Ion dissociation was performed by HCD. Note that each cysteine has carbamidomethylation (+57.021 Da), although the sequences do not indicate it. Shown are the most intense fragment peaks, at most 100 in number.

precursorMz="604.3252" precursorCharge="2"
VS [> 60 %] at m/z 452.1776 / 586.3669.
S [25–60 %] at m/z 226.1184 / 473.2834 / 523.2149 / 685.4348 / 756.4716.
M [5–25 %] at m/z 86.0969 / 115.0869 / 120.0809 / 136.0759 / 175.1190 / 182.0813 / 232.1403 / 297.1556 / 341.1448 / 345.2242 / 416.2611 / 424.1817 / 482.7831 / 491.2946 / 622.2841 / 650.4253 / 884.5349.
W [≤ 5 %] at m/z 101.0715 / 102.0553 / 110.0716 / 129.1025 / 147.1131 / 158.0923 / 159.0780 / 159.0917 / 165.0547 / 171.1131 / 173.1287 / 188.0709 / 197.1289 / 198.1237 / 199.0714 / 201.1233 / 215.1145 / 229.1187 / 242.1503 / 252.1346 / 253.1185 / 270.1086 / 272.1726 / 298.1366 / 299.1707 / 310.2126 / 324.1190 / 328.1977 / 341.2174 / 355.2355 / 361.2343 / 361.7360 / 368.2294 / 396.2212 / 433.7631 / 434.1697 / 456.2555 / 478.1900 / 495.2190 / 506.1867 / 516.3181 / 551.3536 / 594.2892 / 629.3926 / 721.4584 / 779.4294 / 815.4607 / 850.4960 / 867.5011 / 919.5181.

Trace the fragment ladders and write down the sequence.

Precursor: m/z 604.3252; charge: 2+; neutral mass: 1206.636 Da.

Stepping through the y ions from the C-terminus, beginning from water plus a proton (19.018):
y1 175.1190: +156.1012 = R
y2 232.1403: +57.0213 = G
y3 345.2242: +113.0839 = L/I
y4 416.2611: +71.0369 = A
y5 473.2834: +57.0223 = G
y6 586.3669: +113.0835 = L/I
y7 685.4348: +99.0679 = V
y8 756.4716: +71.0368 = A
y9 884.5349: +128.0633 = Q
What remains between the final y ion and the whole peptide (MH+)? 323.11 = possibly C(+57.02) + Y (order not shown)

From the N-terminus, the b series, with one proton (1.007) as its origin:
b? 324.1190: +323.1117 = possibly C(+57.02) + Y (order not shown)
b? 452.1776: +128.0586 = Q
b? 523.2149: +71.0373 = A
b? 622.2841: +99.0692 = V

Putting the steps together: {323.1117}QAVLGALGR. This is not a full sequence. Read L as L or I.

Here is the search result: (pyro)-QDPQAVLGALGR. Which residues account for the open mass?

323.1117 = (pyro)-QDP (calculated 323.112)
Its calculated mass is 1206.636 Da, and the precursor gives 1206.636.

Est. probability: 99%
Peak annotations:
mz,ion
86.10,imm. L/I
101.07,imm. Q
158.09,y(1)-NH3
171.11,int. AV
175.12,y(1)
198.12,int. PQ-CO
199.07,a(2)
215.11,y(2)-NH3
226.12,int. PQ
232.14,y(2)
242.15,int. LGA
297.16,int. PQA
299.17,int. QAV
324.12,b(3)
328.20,y(3)-NH3
341.14,int. DPQ
341.22,int. AVLG
345.22,y(3)
355.24,int. LGAL
396.22,int. PQAV
416.26,y(4)
424.18,a(4)
434.17,b(4)-H2O
452.18,b(4)
456.26,y(5)-NH3
473.28,y(5)
482.78,y(10)-NH3++
491.29,y(10)++
495.22,a(5)
506.19,b(5)-NH3
523.21,b(5)
586.37,y(6)
594.29,a(6)
622.28,b(6)
685.43,y(7)
756.47,y(8)
867.50,y(9)-NH3
884.53,y(9)